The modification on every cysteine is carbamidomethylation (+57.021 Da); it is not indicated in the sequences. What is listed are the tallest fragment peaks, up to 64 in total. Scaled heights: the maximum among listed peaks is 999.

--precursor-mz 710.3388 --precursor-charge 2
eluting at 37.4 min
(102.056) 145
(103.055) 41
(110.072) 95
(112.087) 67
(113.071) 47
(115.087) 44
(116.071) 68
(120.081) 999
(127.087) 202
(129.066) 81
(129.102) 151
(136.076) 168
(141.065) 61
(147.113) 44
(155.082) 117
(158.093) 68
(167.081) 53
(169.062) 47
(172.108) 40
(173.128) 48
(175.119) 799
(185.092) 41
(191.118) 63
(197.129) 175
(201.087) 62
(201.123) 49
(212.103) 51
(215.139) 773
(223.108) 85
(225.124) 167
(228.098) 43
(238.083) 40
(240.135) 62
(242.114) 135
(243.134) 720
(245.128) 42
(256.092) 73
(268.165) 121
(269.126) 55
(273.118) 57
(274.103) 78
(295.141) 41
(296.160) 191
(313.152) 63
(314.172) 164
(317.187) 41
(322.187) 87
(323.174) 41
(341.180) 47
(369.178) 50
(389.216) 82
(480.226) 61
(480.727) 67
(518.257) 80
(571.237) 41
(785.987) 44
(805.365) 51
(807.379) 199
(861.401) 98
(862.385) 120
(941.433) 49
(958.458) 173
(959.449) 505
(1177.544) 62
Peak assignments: 175.119 = y1, 389.216 = y3, 518.257 = y4, 805.365 = y7, 862.385 = y8, 959.449 = y9, 480.226 = y9^2, 1177.544 = y11, 243.134 = b2, 314.172 = b3, 158.093 = y1-NH3, 273.118 = y2-NH3, 941.433 = y9-H2O, 225.124 = b2-H2O, 296.160 = b3-H2O, 102.056 = a1, 215.139 = a2, 127.087 = internal PG-CO, 155.082 = internal PG, 201.087 = internal AQ(+0.98), 242.114 = internal PGS, 245.128 = internal FP, 313.152 = internal PGSA, 571.237 = internal PGSAQ(+0.98)E, 112.087 = imm R-NH3, 120.081 = imm F, 480.727 = y9^2 M+1
Peptide: ELAFPGSAQ(+0.98)EVDR 0.95
PTMs: deamidation on Q9 | Calculated monoisotopic mass: 1418.6678 Da | Precursor mass error: -3.3 ppm | Share of listed intensity explained: 68% | Cleavages seen: 8 of 12 | Measured neutral mass: 1418.663 Da

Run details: Protein digestion was performed with trypsin. Precursor fragmentation: HCD.